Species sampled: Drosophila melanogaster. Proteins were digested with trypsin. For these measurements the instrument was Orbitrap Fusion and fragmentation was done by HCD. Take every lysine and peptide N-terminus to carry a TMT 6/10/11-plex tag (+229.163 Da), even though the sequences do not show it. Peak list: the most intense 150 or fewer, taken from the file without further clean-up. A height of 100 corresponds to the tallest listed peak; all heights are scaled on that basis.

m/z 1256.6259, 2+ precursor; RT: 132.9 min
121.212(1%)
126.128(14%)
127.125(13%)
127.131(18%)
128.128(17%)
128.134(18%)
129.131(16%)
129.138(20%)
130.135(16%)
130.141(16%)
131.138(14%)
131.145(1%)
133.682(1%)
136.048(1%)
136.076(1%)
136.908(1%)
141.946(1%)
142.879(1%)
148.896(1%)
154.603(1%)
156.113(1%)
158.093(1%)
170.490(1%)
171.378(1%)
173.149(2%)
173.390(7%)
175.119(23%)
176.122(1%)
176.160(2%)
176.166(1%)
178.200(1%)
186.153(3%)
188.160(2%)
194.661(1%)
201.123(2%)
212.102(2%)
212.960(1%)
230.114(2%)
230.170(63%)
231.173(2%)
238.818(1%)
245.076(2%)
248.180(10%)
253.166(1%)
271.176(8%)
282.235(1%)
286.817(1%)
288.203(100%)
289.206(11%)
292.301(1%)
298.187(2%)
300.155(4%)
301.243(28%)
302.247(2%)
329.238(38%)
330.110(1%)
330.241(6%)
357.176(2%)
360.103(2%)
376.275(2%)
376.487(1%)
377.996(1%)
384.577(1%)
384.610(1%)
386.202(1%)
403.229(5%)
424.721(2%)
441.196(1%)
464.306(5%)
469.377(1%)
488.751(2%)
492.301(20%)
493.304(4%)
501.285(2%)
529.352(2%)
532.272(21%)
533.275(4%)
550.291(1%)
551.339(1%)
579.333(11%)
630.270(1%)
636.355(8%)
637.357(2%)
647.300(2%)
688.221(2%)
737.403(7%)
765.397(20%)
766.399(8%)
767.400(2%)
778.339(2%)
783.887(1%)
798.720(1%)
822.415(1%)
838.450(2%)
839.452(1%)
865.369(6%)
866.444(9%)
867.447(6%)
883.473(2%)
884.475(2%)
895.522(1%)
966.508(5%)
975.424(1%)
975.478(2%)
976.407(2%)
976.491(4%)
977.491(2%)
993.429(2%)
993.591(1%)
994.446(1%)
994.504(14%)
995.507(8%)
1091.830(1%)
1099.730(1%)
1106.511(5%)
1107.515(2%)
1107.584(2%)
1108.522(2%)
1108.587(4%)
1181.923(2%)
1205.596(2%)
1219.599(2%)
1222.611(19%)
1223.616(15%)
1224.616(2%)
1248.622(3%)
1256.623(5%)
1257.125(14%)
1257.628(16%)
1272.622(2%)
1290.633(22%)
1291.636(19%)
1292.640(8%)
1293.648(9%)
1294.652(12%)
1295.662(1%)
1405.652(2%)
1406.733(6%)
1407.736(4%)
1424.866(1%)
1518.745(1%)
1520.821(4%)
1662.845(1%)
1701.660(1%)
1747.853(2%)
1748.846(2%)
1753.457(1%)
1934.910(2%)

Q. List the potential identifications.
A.
  VYSGETQIDALIQSMDEDIR [0.99]

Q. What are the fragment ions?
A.
175.119	y1+
288.203	y2+
403.229	y3+
532.272	y4+
647.300	y5+
778.339	y6+
865.369	y7+
993.429	y8+
1106.511	y9+
1219.599	y10+
1290.633	y11+
1405.652	y12+
1518.745	y13+
1747.853	y15+
329.238	b1+
492.301	b2+
579.333	b3+
636.355	b4+
765.397	b5+
866.444	b6+
994.504	b7+
1107.584	b8+
1222.611	b9+
1293.648	b10+
1406.733	b11+
158.093	y1-NH3+
271.176	y2-NH3+
386.202	y3-NH3+
630.270	y5-NH3+
975.424	y8-H2O+
976.407	y8-NH3+
1272.622	y11-H2O+
976.491	b7-H2O+
1205.596	b9-NH3+
301.243	a1+
464.306	a2+
551.339	a3+
737.403	a5+
838.450	a6+
966.508	a7+
1256.623	precursor++
212.102	int(TQ-H2O)
230.114	int(TQ)
245.076	int(DE)
300.155	int(IDA)
357.176	int(QID)
360.103	int(DED)
136.076	Imm-Y
230.170	whole tag
126.128	tag reporter
127.125	tag reporter
127.131	tag reporter
128.128	tag reporter
128.134	tag reporter
129.131	tag reporter
129.138	tag reporter
130.135	tag reporter
130.141	tag reporter
131.138	tag reporter
131.145	tag reporter
176.122	y1+ iso1
231.173	whole tag iso1
289.206	y2+ iso1
302.247	a1+ iso1
330.241	b1+ iso1
493.304	b2+ iso1
533.275	y4+ iso1
637.357	b4+ iso1
766.399	b5+ iso1
767.400	b5+ iso2
839.452	a6+ iso1
867.447	b6+ iso1
977.491	b7-H2O+ iso1
995.507	b7+ iso1
1107.515	y9+ iso1
1108.522	y9+ iso2
1223.616	b9+ iso1
1224.616	b9+ iso2
1291.636	y11+ iso1
1292.640	y11+ iso2
1294.652	b10+ iso1
1295.662	b10+ iso2
1407.736	b11+ iso1
1748.846	y15+ iso1

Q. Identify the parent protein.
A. Stretchin-Mlck, isoform U (Strn-Mlck, A0A0B4KG35), residues 1080 to 1099.